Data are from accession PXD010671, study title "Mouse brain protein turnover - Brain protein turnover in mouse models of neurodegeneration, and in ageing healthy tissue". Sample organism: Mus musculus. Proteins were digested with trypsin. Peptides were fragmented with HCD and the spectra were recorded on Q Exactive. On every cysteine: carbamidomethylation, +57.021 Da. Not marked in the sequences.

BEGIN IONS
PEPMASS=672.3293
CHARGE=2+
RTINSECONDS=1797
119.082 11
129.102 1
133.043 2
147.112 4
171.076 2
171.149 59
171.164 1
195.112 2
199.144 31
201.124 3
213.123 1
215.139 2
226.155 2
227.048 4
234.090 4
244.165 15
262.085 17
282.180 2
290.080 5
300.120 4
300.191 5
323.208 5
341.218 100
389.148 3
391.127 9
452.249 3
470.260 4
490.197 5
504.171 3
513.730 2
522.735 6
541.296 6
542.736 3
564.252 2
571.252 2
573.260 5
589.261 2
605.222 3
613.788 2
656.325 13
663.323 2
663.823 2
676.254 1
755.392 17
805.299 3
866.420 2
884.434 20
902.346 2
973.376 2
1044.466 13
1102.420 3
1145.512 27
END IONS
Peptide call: VVTCEVDAEPPK [0.99]
Precursor error: +0.1 ppm
Backbone bonds with an ion: 10 of 11
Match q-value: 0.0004
Protein match: Catechol O-methyltransferase domain-containing protein 1 (Comtd1, Q8BIG7)
Taxon: Mus musculus
Stretches of unproven order: none
Matched peaks:
129.102: y1-H2O
133.043: Imm-C(cam)
147.112: y1
171.149: a2
195.112: int. PP
199.144: b2
201.124: int. VT
226.155: y2-H2O
234.090: int. TC-CO
244.165: y2
262.085: int. TC
282.180: b3-H2O
290.080: int. CE
300.191: b3
323.208: y3-H2O
341.218: y3
389.148: int. CEV
391.127: int. TCE
452.249: y4-H2O
470.260: y4
490.197: int. VTCE
513.730: y9-H2O^2
522.735: y9^2
541.296: y5
564.252: y10-H2O^2
571.252: b5-H2O
573.260: y10^2
589.261: b5
613.788: y11-H2O^2
656.325: y6
663.323: prec-H2O^2
663.823: prec-H2O^2 iso1
755.392: y7
866.420: y8-H2O
884.434: y8
1044.466: y9
1145.512: y10